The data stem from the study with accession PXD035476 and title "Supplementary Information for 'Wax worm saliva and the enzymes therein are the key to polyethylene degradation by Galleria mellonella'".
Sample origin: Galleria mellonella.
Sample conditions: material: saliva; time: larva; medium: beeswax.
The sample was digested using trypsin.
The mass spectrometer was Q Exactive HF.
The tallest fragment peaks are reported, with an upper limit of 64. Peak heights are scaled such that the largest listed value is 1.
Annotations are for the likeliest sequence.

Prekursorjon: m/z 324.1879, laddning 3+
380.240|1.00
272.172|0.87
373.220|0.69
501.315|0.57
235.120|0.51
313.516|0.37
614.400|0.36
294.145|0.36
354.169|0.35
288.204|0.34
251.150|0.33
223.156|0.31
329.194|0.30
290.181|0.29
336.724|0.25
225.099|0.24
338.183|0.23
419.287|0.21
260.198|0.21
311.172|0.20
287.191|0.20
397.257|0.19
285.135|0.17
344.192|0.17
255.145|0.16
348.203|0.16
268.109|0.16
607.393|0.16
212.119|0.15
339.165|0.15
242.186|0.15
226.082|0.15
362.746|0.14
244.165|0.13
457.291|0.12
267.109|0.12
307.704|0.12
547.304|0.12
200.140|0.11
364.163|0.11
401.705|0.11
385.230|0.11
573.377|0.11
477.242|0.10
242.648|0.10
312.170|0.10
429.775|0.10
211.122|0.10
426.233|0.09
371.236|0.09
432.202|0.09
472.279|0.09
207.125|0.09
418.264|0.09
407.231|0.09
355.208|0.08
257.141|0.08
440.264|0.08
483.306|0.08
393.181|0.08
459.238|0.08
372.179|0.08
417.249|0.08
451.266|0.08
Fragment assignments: 260.20 = y2 +IK, 397.26 = y3 +H, 607.39 = y5 +PI, 235.12 = b2 +PH, 364.16 = b3 +E, 242.19 = y2-H2O, 207.13 = a2
Candidate peptides:
1. PHEPIHIK: 0.25
2. anything else: 0.75